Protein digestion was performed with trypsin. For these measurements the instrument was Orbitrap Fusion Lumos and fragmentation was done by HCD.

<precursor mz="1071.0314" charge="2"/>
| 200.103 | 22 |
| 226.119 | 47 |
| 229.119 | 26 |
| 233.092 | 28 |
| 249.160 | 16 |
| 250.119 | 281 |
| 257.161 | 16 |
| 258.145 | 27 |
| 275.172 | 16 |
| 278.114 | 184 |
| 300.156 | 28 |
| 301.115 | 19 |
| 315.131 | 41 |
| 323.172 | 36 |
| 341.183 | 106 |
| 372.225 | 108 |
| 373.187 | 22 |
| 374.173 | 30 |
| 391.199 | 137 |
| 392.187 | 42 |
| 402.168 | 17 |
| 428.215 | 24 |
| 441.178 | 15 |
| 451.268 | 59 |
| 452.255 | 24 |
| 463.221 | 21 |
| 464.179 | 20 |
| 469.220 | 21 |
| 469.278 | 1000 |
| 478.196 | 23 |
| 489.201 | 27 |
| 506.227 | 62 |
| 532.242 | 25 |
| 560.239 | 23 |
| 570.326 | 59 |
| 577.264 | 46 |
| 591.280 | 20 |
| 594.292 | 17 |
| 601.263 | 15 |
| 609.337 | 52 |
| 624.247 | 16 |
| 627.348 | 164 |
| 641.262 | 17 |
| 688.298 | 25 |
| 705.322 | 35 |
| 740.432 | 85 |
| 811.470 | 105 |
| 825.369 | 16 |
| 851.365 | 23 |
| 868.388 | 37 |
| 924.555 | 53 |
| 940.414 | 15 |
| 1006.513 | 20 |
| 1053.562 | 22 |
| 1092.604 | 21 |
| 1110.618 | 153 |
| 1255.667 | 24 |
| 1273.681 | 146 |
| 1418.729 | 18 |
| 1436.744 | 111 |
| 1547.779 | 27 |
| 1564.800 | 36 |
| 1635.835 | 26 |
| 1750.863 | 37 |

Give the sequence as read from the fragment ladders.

With a charge of 2+, the precursor at m/z 1071.0314 amounts to 2140.048 Da as a neutral molecule.

y ladder, starting at 19.018 for water plus a proton, read from the C-terminus:
y2 275.172: +256.154 = a gap that could be K + Q
y3 372.225: +97.053 = P
y4 469.278: +97.053 = P
y5 570.326: +101.048 = T
y6 627.348: +57.022 = G
y7 740.432: +113.084 = L/I
y8 811.470: +71.038 = A
y9 924.555: +113.085 = L/I
y ion 1110.618: +186.063 = a gap that could be W, or A + D, or E + G
y ion 1273.681: +163.063 = Y
y ion 1436.744: +163.063 = Y
y ion 1564.800: +128.056 = Q
y ion 1635.835: +71.035 = A
y ion 1750.863: +115.028 = D
Whole peptide (MH+) minus the last y ion: 390.19 = a gap (residues unknown)

Series: b; read from: N-terminus; start: a proton (1.007):
b2 278.114: +277.107 = a gap that could be N + Y
b3 391.199: +113.085 = L/I
b4 506.227: +115.028 = D
b5 577.264: +71.037 = A
b6 705.322: +128.058 = Q
b7 868.388: +163.066 = Y

From these steps alone: <gap 277.107>LDAQYY<gap 186.063>LALGTPP<gap 256.154>. L stands for leucine or isoleucine, which have the same mass.

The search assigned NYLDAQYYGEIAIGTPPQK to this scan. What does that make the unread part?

NY accounts for the 277.107 gap (calc. 277.106).
GE accounts for the 186.063 gap (calc. 186.064).
QK accounts for the 256.154 gap (calc. 256.154).
Its calculated mass is 2140.048 Da, and the precursor gives 2140.048.

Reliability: firm, 99%
Matched peaks:
internal AQ	200.103
internal PQ	226.119
internal LD	229.119
a2+	250.119
y2-H2O+	257.161
y2-NH3+	258.145
y2+	275.172
b2+	278.114
internal LDA	300.156
internal DAQ	315.131
internal PPQ	323.172
y3+	372.225
b3-H2O+	373.187
b3-NH3+	374.173
b3+	391.199
internal LDAQ	428.215
y4-H2O+	451.268
y4-NH3+	452.255
internal YLDA	463.221
y4+	469.278
internal DAQY	478.196
b4-NH3+	489.201
b4+	506.227
b5-NH3+	560.239
y5+	570.326
b5+	577.264
y6-H2O+	609.337
y6+	627.348
b6-NH3+	688.298
b6+	705.322
y7+	740.432
y8+	811.470
b7-NH3+	851.365
b7+	868.388
y9+	924.555
y11-H2O+	1092.604
y11+	1110.618
y12-H2O+	1255.667
y12+	1273.681
y13-H2O+	1418.729
y13+	1436.744
y14-NH3+	1547.779
y14+	1564.800
y15+	1635.835
y16+	1750.863